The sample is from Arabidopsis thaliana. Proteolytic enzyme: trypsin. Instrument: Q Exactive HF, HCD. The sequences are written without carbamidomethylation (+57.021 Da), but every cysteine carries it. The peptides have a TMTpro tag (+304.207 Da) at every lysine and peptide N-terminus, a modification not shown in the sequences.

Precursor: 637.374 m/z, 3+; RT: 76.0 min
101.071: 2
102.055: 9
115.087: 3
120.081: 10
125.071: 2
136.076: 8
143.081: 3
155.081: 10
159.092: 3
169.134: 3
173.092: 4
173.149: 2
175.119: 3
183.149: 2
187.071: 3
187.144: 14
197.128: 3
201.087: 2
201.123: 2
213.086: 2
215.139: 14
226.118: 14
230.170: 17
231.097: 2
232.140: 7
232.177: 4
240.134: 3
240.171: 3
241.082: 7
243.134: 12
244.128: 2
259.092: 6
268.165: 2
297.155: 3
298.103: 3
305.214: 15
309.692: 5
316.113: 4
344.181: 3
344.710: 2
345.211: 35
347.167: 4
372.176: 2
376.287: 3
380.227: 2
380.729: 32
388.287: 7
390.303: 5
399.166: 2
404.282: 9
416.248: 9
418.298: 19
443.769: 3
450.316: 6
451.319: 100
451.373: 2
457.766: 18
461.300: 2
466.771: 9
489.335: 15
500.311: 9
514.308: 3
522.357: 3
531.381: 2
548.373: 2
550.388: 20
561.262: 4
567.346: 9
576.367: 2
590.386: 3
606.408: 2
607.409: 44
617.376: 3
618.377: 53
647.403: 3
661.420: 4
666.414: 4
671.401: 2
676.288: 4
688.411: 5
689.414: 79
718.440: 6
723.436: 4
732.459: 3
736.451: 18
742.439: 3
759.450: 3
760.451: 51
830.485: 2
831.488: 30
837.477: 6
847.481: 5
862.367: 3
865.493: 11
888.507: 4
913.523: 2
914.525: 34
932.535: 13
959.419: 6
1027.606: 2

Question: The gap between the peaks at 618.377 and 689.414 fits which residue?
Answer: Gap of 71.037 observed, consistent with residue mass 71.037 for alanine (A).

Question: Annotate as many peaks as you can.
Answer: y1 451.32, y2 550.39, y3 607.41, y4 736.45, y5 865.49, b1 418.30, b2 489.34, b3 618.38, b4 689.41, b5 760.45, b6 831.49, b7 932.54, y4-H2O 718.44, y5-H2O 847.48, b4-H2O 671.40, b5-H2O 742.44, b7-H2O 914.53, b8-H2O 1027.61, a1 390.30, a3 590.39, a4 661.42, a5 732.46, internal-AA-CO 115.09, internal-AA 143.08, internal-AT-H2O 155.08, internal-AT 173.09, internal-EG 187.07, internal-TL-CO 187.14, internal-TL-H2O 197.13, internal-AE 201.09, internal-TL 215.14, internal-AAT-H2O 226.12, internal-EE-CO 231.10, internal-EE-H2O 241.08, internal-LE 243.13, internal-AAT 244.13, internal-EE 259.09, internal-EEG-H2O 298.10, internal-EEG 316.11, internal-TLE 344.18, internal-LEE 372.18, imm E 102.06, whole tag 305.21

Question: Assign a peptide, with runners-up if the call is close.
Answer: LAEAAATLEEGVK
How sure: 99%

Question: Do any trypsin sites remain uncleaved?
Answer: No, none.

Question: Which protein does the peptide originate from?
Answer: MICOS complex subunit MIC60, mitochondrial (MIC60, Q9ASV5), residues 600 to 612; number of other genes with the same peptide: 3.